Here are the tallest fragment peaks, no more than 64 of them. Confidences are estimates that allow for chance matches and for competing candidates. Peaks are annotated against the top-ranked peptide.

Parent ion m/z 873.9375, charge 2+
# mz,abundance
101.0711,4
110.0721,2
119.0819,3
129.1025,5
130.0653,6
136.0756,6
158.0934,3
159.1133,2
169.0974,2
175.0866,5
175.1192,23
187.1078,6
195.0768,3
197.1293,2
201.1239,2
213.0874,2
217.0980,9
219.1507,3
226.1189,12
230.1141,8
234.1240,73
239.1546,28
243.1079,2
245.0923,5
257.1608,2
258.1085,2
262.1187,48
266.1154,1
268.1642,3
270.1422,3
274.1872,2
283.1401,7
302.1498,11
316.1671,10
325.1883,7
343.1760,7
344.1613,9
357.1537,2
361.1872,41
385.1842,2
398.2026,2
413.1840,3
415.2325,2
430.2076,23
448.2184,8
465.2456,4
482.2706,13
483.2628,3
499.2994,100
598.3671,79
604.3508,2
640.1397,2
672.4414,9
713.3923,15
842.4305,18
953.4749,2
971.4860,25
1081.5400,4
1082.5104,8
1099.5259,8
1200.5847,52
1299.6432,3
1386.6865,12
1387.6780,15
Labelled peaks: 175.1192 -> y1 +R; 274.1872 -> y2 +V; 499.2994 -> y4 +PQ; 598.3671 -> y5 +V; 713.3923 -> y6 +D; 842.4305 -> y7 +E; 971.4860 -> y8 +E; 1200.5847 -> y10 +TQ; 1299.6432 -> y11 +V; 1386.6865 -> y12 +S; 262.1187 -> b2 +NF; 361.1872 -> b3 +V; 448.2184 -> b4 +S; 158.0934 -> y1-NH3; 257.1608 -> y2-NH3; 482.2706 -> y4-NH3; 953.4749 -> y8-H2O; 1082.5104 -> y9-NH3; 245.0923 -> b2-NH3; 343.1760 -> b3-H2O; 344.1613 -> b3-NH3; 430.2076 -> b4-H2O; 234.1240 -> a2; 159.1133 -> int(VS-CO); 169.0974 -> int(VS-H2O); 187.1078 -> int(VS); 197.1293 -> int(VP); 201.1239 -> int(VT); 226.1189 -> int(PQ); 230.1141 -> int(TQ); 258.1085 -> int(QE); 325.1883 -> int(VPQ); 101.0711 -> imm Q; 1387.6780 -> y12 isotope
Candidate sequences:
1) NFVSVTQEEDVPQVR 0.99
Chemical formula: C75H119N21O27; Monoisotopic mass: 1745.8584 Da; Explained intensity: 81%; Peptide ends: one end was not made by the enzyme; Order not fixed by the main ion series: N1-F2, T6-Q7, P12-Q13

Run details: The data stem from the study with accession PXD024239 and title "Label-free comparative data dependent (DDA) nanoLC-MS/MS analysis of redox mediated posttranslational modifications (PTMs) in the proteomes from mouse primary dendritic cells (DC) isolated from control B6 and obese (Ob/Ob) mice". The sample under study is from Mus musculus. Digested with trypsin. Data were collected on Q Exactive HF.